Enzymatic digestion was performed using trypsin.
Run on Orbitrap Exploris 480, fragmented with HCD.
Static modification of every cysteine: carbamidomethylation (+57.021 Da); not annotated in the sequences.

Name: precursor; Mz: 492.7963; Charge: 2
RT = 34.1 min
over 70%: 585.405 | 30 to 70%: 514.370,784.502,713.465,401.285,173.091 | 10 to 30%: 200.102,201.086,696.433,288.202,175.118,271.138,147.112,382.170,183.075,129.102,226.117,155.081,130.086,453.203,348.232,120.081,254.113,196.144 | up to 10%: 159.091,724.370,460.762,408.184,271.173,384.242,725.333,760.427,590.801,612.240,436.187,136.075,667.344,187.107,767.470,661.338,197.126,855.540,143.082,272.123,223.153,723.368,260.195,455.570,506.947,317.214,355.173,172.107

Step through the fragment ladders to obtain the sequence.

The precursor is at m/z 492.7963, its charge is 2+, and its neutral mass is 983.578 Da.

Starting from water plus a proton (19.018), the y series reads from the C-terminus:
y1 175.118: +156.100 = R
y2 288.202: +113.084 = L/I
y3 401.285: +113.083 = L/I
y4 514.370: +113.085 = L/I
y5 585.405: +71.035 = A
y6 713.465: +128.060 = Q
y7 784.502: +71.037 = A
y8 855.540: +71.038 = A
From the final y ion to the whole peptide (MH+): 129.05 = E

b ions read from the N-terminal end; the starting point is a proton (1.007):
b2 201.086: +200.079 = a gap that could be A + E
b3 272.123: +71.037 = A

Answer: the peptide is EAAQALLIR, with calculated mass 983.576 Da. Caveat: nothing in these steps tells L from I.

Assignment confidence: confident
Interpreted peaks:
y1	175.118
y2	288.202
y3	401.285
y4	514.370
y5	585.405
y6	713.465
y7	784.502
y8	855.540
b2	201.086
b3	272.123
y2-NH3	271.173
y6-NH3	696.433
y7-NH3	767.470
y7-NH3 2+	384.242
b2-H2O	183.075
b3-H2O	254.113
b4-H2O	382.170
b5-H2O	453.203
a2	173.091
int AA	143.082
int AQ-CO	172.107
int AQ	200.102
int AAQ	271.138